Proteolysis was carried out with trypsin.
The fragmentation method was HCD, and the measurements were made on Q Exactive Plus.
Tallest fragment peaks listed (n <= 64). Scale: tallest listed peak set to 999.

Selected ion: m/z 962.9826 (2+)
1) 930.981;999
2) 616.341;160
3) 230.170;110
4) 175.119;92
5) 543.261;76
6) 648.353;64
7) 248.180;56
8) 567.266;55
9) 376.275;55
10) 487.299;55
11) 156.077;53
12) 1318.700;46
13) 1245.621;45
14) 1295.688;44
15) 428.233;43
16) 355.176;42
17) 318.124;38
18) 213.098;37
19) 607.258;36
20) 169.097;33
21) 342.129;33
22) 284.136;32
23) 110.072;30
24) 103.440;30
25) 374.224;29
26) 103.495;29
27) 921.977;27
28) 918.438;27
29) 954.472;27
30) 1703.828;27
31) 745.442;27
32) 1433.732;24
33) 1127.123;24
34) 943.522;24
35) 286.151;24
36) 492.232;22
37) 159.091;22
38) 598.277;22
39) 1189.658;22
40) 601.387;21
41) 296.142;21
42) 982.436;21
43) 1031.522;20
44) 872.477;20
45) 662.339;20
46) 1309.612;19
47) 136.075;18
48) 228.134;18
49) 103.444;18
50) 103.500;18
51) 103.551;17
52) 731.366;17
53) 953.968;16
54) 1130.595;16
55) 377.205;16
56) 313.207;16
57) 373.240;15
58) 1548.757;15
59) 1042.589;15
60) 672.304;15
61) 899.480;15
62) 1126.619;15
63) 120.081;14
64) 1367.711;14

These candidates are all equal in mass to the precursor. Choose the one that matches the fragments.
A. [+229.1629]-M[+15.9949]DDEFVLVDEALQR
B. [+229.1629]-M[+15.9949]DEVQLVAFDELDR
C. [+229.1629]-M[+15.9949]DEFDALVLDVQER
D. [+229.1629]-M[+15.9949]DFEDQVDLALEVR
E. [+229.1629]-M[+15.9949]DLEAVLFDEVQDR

Answer: A ([+229.1629]-M[+15.9949]DDEFVLVDEALQR).

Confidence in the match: near certain, 99%
Peak assignments: 120.081 is imm F, 175.119 is y1, 230.170 is whole tag, 286.151 is y2-NH3, 377.205 is b1, 428.233 is b2-CH4SO, 487.299 is y4, 492.232 is b2, 543.261 is b3-CH4SO, 607.258 is b3, 616.341 is y5, 672.304 is b4-CH4SO, 731.366 is y6, 918.438 is b6-CH4SO, 930.981 is p-CH4SO++, 943.522 is y8, 953.968 is p-H2O++, 954.472 is p-NH3++, 982.436 is b6, 1031.522 is b7-CH4SO, 1042.589 is y9, 1130.595 is b8-CH4SO, 1189.658 is y10, 1245.621 is b9-CH4SO, 1309.612 is b9, 1318.700 is y11, 1433.732 is y12, 1548.757 is y13